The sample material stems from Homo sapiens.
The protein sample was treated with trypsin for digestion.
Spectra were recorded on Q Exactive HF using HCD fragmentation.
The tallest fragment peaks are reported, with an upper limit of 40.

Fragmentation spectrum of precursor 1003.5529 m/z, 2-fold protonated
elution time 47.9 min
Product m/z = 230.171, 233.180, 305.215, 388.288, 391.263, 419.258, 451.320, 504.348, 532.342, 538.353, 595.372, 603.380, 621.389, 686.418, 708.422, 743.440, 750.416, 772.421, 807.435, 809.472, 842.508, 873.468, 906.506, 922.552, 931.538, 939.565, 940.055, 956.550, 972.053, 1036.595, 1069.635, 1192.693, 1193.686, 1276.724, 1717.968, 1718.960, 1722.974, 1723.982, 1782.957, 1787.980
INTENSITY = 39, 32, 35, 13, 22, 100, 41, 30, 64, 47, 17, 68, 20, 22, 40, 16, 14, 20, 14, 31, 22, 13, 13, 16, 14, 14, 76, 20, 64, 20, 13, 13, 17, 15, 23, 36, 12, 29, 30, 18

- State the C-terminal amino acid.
  K, lysine.

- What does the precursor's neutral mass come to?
  2005.091 Da, found by subtracting 1.00728 from the m/z and multiplying the difference by 2.

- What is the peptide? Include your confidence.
  [TMTpro]-NLAM[Oxidation]GVNLTSM[Oxidation]SK[TMTpro]
Estimated confidence: 99%

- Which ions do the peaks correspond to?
  * 305.215 = whole tag
* 391.263 = a1
* 419.258 = b1
* 451.320 = y1
* 504.348 = a2
* 532.342 = b2
* 538.353 = y2
* 603.380 = b3
* 621.389 = y3-CH4SO
* 686.418 = b4-CH4SO
* 708.422 = y4-CH4SO
* 743.440 = b5-CH4SO
* 750.416 = b4
* 772.421 = y4
* 807.435 = b5
* 809.472 = y5-CH4SO
* 842.508 = b6-CH4SO
* 873.468 = y5
* 906.506 = b6
* 922.552 = y6-CH4SO
* 956.550 = b7-CH4SO
* 1036.595 = y7-CH4SO
* 1069.635 = b8-CH4SO
* 1192.693 = y9-CH4SO

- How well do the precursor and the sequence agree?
  Compared with the calculated m/z (1003.5489), the error amounts to +3.9 ppm.

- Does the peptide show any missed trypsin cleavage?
  None were missed.

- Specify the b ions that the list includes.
  b1, b2, b3, b4, b5 and b6.

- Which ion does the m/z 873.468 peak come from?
  m/z 873.468 is assigned as y5, that is, the last 5 residues (TSMSK), charge 1+.